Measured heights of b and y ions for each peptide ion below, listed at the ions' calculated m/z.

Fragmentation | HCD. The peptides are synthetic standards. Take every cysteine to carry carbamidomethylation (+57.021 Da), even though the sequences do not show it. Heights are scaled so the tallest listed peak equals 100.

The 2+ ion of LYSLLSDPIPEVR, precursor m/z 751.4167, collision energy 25
175.119; 4% y1,
274.187; 7% y2,
277.155; 21% b2,
364.187; 26% b3,
403.230; 2% y3,
477.271; 22% b4,
500.283; 50% y4,
513.285; 3% y9 2+,
569.827; 2% y10 2+,
590.355; 16% b5,
613.343; 4% y11 2+,
677.387; 4% b6,
694.875; 2% y12 2+,
710.420; 100% y6,
792.414; 14% b7,
825.446; 33% y7,
889.467; 2% b8,
912.479; 97% y8,
1002.551; 8% b9,
1025.563; 43% y9,
1138.647; 10% y10,
1225.679; 28% y11

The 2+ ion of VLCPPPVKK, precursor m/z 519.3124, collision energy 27
147.113; 4% y1,
213.160; 17% b2,
275.208; 2% y2,
284.694; 2% y5 2+,
333.221; 4% y6 2+,
373.190; 33% b3,
413.236; 76% y7 2+,
469.778; 8% y8 2+,
471.329; 3% y4,
568.382; 11% y5,
665.434; 100% y6,
763.417; 1% b7,
825.465; 37% y7,
938.549; 2% y8

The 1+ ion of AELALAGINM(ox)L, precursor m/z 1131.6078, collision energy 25
201.087; 1% b2,
279.137; 12% y2,
314.171; 8% b3,
385.208; 19% b4,
393.180; 45% y3,
498.292; 22% b5,
506.264; 10% y4,
563.286; 62% y5,
569.329; 32% b6,
626.351; 100% b7,
634.323; 70% y6,
739.435; 61% b8,
747.407; 35% y7,
818.444; 13% y8,
853.478; 16% b9,
931.528; 8% y9,
1000.513; 29% b10

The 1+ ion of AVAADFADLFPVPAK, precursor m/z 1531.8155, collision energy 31
147.113; 6% y1,
242.150; 11% b3,
315.203; 100% y3,
428.214; 8% b5,
511.324; 57% y5,
575.282; 12% b6,
646.320; 12% b7,
658.392; 22% y6,
761.346; 21% b8,
771.476; 8% y7,
874.430; 14% b9,
886.503; 8% y8,
1021.499; 6% b10

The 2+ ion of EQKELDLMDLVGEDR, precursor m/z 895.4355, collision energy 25
175.119; 32% y1,
258.108; 21% b2,
290.146; 21% y2,
386.203; 11% b3,
419.188; 5% y3,
476.210; 89% y4,
515.246; 37% b4,
575.278; 32% y5,
628.330; 21% b5,
688.362; 53% y6,
743.357; 26% b6,
766.885; 100% y13 2+,
803.389; 47% y7,
830.914; 37% y14 2+,
856.441; 16% b7,
934.430; 47% y8,
987.482; 11% b8,
1047.514; 68% y9,
1102.509; 11% b9,
1162.541; 74% y10,
1215.593; 11% b10,
1275.625; 68% y11,
1314.661; 11% b11,
1404.667; 53% y12,
1532.762; 16% y13,
1615.752; 5% b14

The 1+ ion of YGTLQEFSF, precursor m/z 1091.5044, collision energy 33
166.086; 8% y1,
221.092; 26% b2,
253.118; 29% y2,
322.140; 100% b3,
435.224; 21% b4,
563.282; 19% b5,
657.288; 17% y5,
692.325; 18% b6,
839.393; 6% b7

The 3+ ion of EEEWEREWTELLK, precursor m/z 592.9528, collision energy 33
147.113; 40% y1,
259.092; 10% b2,
260.197; 32% y2,
302.189; 2% y5 2+,
373.281; 19% y3,
388.135; 2% b3,
502.324; 13% y4,
537.801; 47% y8 2+,
602.322; 95% y9 2+,
603.371; 39% y5,
695.362; 100% y10 2+,
759.883; 68% y11 2+,
789.451; 12% y6,
824.404; 11% y12 2+,
918.493; 6% y7,
1275.528; 1% b9

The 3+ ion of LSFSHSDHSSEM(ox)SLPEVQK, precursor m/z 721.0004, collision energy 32
147.113; 18% y1,
201.123; 16% b2,
275.171; 19% y2,
300.671; 5% y5 2+,
374.240; 19% y3,
435.224; 1% b4,
456.204; 11% b8 2+,
474.247; 4% y8 2+,
499.720; 8% b9 2+,
503.282; 4% y4,
543.236; 5% b10 2+,
572.283; 4% b5,
600.335; 100% y5,
607.757; 16% b11 2+,
681.275; 19% b12 2+,
694.330; 8% y12 2+,
713.419; 13% y6,
724.791; 24% b13 2+,
751.843; 1% y13 2+,
774.342; 5% b7,
781.333; 14% b14 2+,
795.359; 11% y14 2+,
800.451; 23% y7,
863.889; 17% y15 2+,
894.381; 13% b16 2+,
907.405; 17% y16 2+,
911.401; 10% b8,
943.915; 2% b17 2+,
947.487; 10% y8,
980.939; 13% y17 2+,
998.433; 5% b9,
1024.455; 7% y18 2+,
1076.529; 6% y9,
1163.561; 6% y10,
1214.507; 5% b11,
1250.593; 4% y11,
1561.659; 2% b14

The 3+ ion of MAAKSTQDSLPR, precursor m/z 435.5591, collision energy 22
203.085; 10% b2,
272.172; 7% y2,
359.681; 2% b7 2+,
385.256; 4% y3,
417.195; 3% b8 2+,
460.711; 2% b9 2+,
472.288; 9% y4,
516.278; 7% y9 2+,
551.796; 48% y10 2+,
587.315; 100% y5,
715.373; 1% y6,
816.421; 1% y7,
903.453; 4% y8

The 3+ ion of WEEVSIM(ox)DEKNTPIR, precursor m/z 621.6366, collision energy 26
175.119; 5% y1,
316.129; 24% b2,
385.256; 5% y3,
429.246; 5% y7 2+,
445.172; 8% b3,
486.303; 1% y4,
486.759; 1% y8 2+,
544.240; 1% b4,
560.277; 11% y9 2+,
600.346; 6% y5,
616.819; 11% y10 2+,
660.335; 51% y11 2+,
709.869; 37% y12 2+,
728.441; 3% y6,
774.390; 100% y13 2+,
838.912; 46% y14 2+,
857.484; 2% y7,
972.511; 3% y8,
1119.546; 2% y9

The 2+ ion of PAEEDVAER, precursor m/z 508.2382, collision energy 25
169.097; 59% b2,
175.119; 9% y1,
298.140; 24% b3,
304.162; 4% y2,
375.199; 15% y3,
427.182; 12% b4,
459.712; 2% y8 2+,
474.267; 19% y4,
542.209; 16% b5,
589.294; 23% y5,
641.278; 3% b6,
718.337; 33% y6,
841.357; 3% b8,
847.379; 100% y7,
918.416; 71% y8

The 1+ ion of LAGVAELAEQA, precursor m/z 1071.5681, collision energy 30
185.128; 17% b2,
218.114; 18% y2,
242.150; 17% b3,
341.218; 25% b4,
347.156; 10% y3,
412.255; 28% b5,
418.193; 11% y4,
531.277; 10% y5,
541.298; 100% b6,
654.382; 44% b7,
725.419; 22% b8,
854.462; 13% b9

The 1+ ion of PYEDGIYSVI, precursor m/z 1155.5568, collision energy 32
231.170; 6% y2,
261.123; 51% b2,
390.166; 100% b3,
481.266; 2% y4,
505.193; 98% b4,
562.214; 100% b5,
675.298; 76% b6,
838.362; 29% b7,
925.394; 17% b8,
1024.462; 7% b9